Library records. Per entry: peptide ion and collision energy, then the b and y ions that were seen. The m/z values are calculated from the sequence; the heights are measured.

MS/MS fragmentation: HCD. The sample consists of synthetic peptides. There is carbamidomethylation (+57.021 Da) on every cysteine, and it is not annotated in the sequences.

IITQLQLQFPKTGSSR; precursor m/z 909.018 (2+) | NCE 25
175.1190 ... 8 <y1>
227.1754 ... 21 <b2>
262.1510 ... 5 <y2>
328.2231 ... 8 <b3>
349.1830 ... 4 <y3>
406.2045 ... 19 <y4>
456.2816 ... 30 <b4>
507.2521 ... 19 <y5>
560.8091 ... 1 <y10^2>
569.3657 ... 27 <b5>
624.8384 ... 10 <y11^2>
635.3471 ... 4 <y6>
681.3804 ... 10 <y12^2>
697.4243 ... 30 <b6>
732.3999 ... 93 <y7>
745.4097 ... 19 <y13^2>
795.9335 ... 100 <y14^2>
810.5084 ... 22 <b7>
852.4756 ... 8 <y15^2>
879.4683 ... 69 <y8>
938.5670 ... 19 <b8>
1007.5269 ... 55 <y9>
1085.6354 ... 23 <b9>
1120.6110 ... 45 <y10>
1248.6696 ... 45 <y11>
1310.7831 ... 1 <b11>
1361.7535 ... 18 <y12>
1411.8308 ... 4 <b12>
1489.8121 ... 5 <y13>
1590.8599 ... 8 <y14>

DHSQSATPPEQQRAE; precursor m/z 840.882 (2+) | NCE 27
253.0931 ... 36 <b2>
340.1252 ... 12 <b3>
375.1987 ... 3 <y3>
468.1837 ... 12 <b4>
477.7356 ... 1 <y8^2>
503.2572 ... 3 <y4>
555.2158 ... 9 <b5>
626.2529 ... 15 <b6>
631.3158 ... 6 <y5>
714.8393 ... 2 <y13^2>
727.3005 ... 50 <b7>
731.8371 ... 4 <b13^2>
760.3584 ... 1 <y6>
767.3557 ... 8 <b14^2>
783.3688 ... 11 <y14^2>
824.3533 ... 2 <b8>
857.4112 ... 7 <y7>
954.4639 ... 100 <y8>
1050.4487 ... 2 <b10>
1055.5116 ... 18 <y9>
1126.5487 ... 9 <y10>
1178.5072 ... 1 <b11>
1213.5808 ... 11 <y11>
1306.5658 ... 1 <b12>
1341.6393 ... 4 <y12>
1428.6714 ... 6 <y13>

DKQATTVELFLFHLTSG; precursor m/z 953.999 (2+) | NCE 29
244.1292 ... 96 <b2>
372.1878 ... 66 <b3>
443.2249 ... 84 <b4>
514.2620 ... 94 <y5>
544.2725 ... 81 <b5>
645.3203 ... 40 <b6>
661.3304 ... 55 <y6>
682.3665 ... 39 <y12^2>
744.3887 ... 87 <b7>
765.9012 ... 100 <b13^2>
774.4145 ... 73 <y7>
822.4432 ... 100 <b14^2>
872.9670 ... 58 <b15^2>
896.4856 ... 39 <y16^2>
916.4831 ... 78 <b16^2>
921.4828 ... 55 <y8>
986.5153 ... 45 <b9>
1034.5669 ... 22 <y9>
1133.5837 ... 28 <b10>
1163.6095 ... 77 <y10>
1246.6677 ... 26 <b11>
1262.6780 ... 66 <y11>
1363.7256 ... 47 <y12>
1464.7733 ... 42 <y13>

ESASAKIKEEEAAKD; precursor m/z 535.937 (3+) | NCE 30
134.0448 ... 29 <y1>
217.0819 ... 22 <b2>
262.1397 ... 48 <y2>
288.1190 ... 4 <b3>
333.1768 ... 21 <y3>
396.1745 ... 3 <y7^2>
404.2140 ... 27 <y4>
460.2220 ... 14 <y8^2>
472.7560 ... 4 <b9^2>
516.7640 ... 18 <y9^2>
533.2566 ... 23 <y5>
580.8115 ... 39 <y10^2>
616.3301 ... 39 <y11^2>
637.3171 ... 4 <b12^2>
659.8461 ... 83 <y12^2>
662.2991 ... 26 <y6>
672.8357 ... 8 <b13^2>
687.3672 ... 6 <b7>
695.3646 ... 100 <y13^2>
736.8832 ... 9 <b14^2>
738.8807 ... 51 <y14^2>
791.3417 ... 29 <y7>
919.4367 ... 14 <y8>
1032.5208 ... 8 <y9>

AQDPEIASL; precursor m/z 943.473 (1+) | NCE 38
132.1019 ... 3 <y1>
200.1030 ... 55 <b2>
219.1339 ... 22 <y2>
290.1711 ... 4 <y3>
315.1299 ... 100 <b3>
403.2551 ... 2 <y4>
412.1827 ... 9 <b4>
541.2253 ... 29 <b5>
629.3505 ... 7 <y6>
654.3093 ... 12 <b6>
725.3464 ... 3 <b7>

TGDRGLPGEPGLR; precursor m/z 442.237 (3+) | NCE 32
159.0764 ... 2 <b2>
175.1190 ... 10 <y1>
221.6423 ... 32 <y4^2>
288.2030 ... 3 <y2>
300.6586 ... 2 <b6^2>
345.2245 ... 15 <y3>
349.1850 ... 2 <b7^2>
363.2007 ... 18 <y7^2>
377.6957 ... 4 <b8^2>
430.2045 ... 1 <b4>
442.2773 ... 100 <y4>
487.2259 ... 4 <b5>
526.3040 ... 1 <y10^2>
571.3198 ... 4 <y5>
583.8174 ... 2 <y11^2>
600.3100 ... 33 <b6>
612.3282 ... 6 <y12^2>
628.3413 ... 15 <y6>
725.3940 ... 8 <y7>
754.3842 ... 15 <b8>
883.4268 ... 8 <b9>

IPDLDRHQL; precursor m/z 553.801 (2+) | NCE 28
211.1441 ... 4 <b2>
326.1711 ... 5 <b3>
488.2540 ... 12 <b8^2>
497.2592 ... 100 <y8^2>
668.3475 ... 4 <y5>
781.4315 ... 4 <y6>
847.4421 ... 5 <b7>
896.4584 ... 10 <y7>
993.5112 ... 9 <y8>

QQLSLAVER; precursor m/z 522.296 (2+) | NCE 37
175.1190 ... 39 <y1>
257.1244 ... 11 <b2>
304.1616 ... 10 <y2>
370.2085 ... 2 <b3>
403.2299 ... 18 <y3>
457.2405 ... 4 <b4>
474.2671 ... 57 <y4>
587.3511 ... 42 <y5>
674.3832 ... 100 <y6>
787.4672 ... 90 <y7>
915.5258 ... 6 <y8>

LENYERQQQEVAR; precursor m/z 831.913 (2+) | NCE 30
175.1190 ... 42 <y1>
243.1339 ... 13 <b2>
246.1561 ... 8 <y2>
345.2245 ... 27 <y3>
357.1768 ... 11 <b3>
507.7756 ... 61 <y8^2>
602.3256 ... 9 <y5>
659.8047 ... 10 <b10^2>
710.8500 ... 100 <y11^2>
730.3842 ... 7 <y6>
775.3713 ... 7 <y12^2>
805.3839 ... 11 <b6>
858.4428 ... 13 <y7>
1318.6022 ... 25 <b10>
1417.6707 ... 11 <b11>
1488.7078 ... 27 <b12>

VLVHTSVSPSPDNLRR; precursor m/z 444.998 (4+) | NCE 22
175.1190 ... 1 <y1>
213.1598 ... 9 <b2>
225.1472 ... 1 <b4^2>
257.4804 ... 1 <y6^3>
275.6710 ... 1 <b5^2>
279.6772 ... 3 <y4^2>
286.4911 ... 1 <y7^3>
312.2282 ... 1 <b3>
318.8420 ... 26 <y8^3>
347.8527 ... 13 <y9^3>
368.7213 ... 2 <b7^2>
380.8755 ... 1 <y10^3>
385.7170 ... 10 <y6^2>
412.2372 ... 7 <b8^2>
429.2330 ... 9 <y7^2>
443.5688 ... 1 <y12^3>
449.2871 ... 1 <b4>
460.7636 ... 1 <b9^2>
477.7594 ... 100 <y8^2>
489.2551 ... 14 <y13^3>
504.2797 ... 1 <b10^2>
521.2755 ... 41 <y9^2>
522.2778 ... 62 <y14^3>
550.3348 ... 1 <b5>
558.3470 ... 1 <y4>
559.9725 ... 45 <y15^3>
570.8096 ... 7 <y10^2>
614.3256 ... 5 <y11^2>
637.3668 ... 8 <b6>
664.8495 ... 15 <y12^2>
733.3790 ... 1 <y13^2>
736.4352 ... 7 <b7>
770.4268 ... 1 <y6>
823.4672 ... 4 <b8>
1007.5520 ... 1 <b10>

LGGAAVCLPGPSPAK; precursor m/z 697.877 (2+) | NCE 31
147.1128 ... 6 <y1>
171.1128 ... 8 <b2>
218.1499 ... 2 <y2>
228.1343 ... 22 <b3>
299.1714 ... 15 <b4>
315.2027 ... 14 <y3>
370.2085 ... 26 <b5>
402.2347 ... 2 <y4>
463.7419 ... 2 <y9^2>
469.2769 ... 10 <b6>
499.2875 ... 5 <y5>
513.2761 ... 3 <y10^2>
556.3090 ... 8 <y6>
629.3076 ... 6 <b7>
641.3347 ... 2 <y14^2>
653.3617 ... 100 <y7>
742.3916 ... 6 <b8>
766.4457 ... 21 <y8>
896.4658 ... 3 <b10>
926.4764 ... 68 <y9>
1025.5448 ... 42 <y10>
1080.5507 ... 2 <b12>
1096.5819 ... 28 <y11>
1167.6190 ... 3 <y12>
1224.6405 ... 3 <y13>
1281.6620 ... 7 <y14>

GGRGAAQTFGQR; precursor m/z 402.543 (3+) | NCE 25
175.1190 ... 14 <y1>
235.6271 ... 12 <b6^2>
254.1373 ... 12 <y4^2>
271.1513 ... 3 <b3>
299.6564 ... 4 <b7^2>
303.1775 ... 7 <y2>
304.6612 ... 2 <y5^2>
328.1728 ... 3 <b4>
350.1803 ... 5 <b8^2>
360.1990 ... 100 <y3>
399.2099 ... 16 <b5>
470.2470 ... 40 <b6>
507.2674 ... 68 <y4>
598.3056 ... 30 <b7>
608.3151 ... 57 <y5>
699.3533 ... 13 <b8>

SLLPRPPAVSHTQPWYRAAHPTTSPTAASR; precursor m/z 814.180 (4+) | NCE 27
175.1190 ... 11 <y1>
201.1234 ... 25 <b2>
314.2074 ... 9 <b3>
494.7565 ... 56 <y10^2>
578.3353 ... 13 <b11^2>
602.3256 ... 23 <y6>
628.8591 ... 31 <b12^2>
689.3577 ... 12 <y7>
692.8884 ... 37 <b13^2>
700.3521 ... 10 <y19^3>
756.0712 ... 35 <b20^3>
790.4053 ... 30 <y8>
808.0719 ... 10 <y22^3>
822.1047 ... 8 <b22^3>
891.4531 ... 12 <y9>
896.4528 ... 13 <y25^3>
931.5724 ... 12 <b9>
935.4714 ... 100 <y17^2>
988.5058 ... 28 <y10>
999.5007 ... 31 <y18^2>
1018.6044 ... 16 <b10>
1050.0245 ... 25 <y19^2>
1133.6033 ... 34 <b20^2>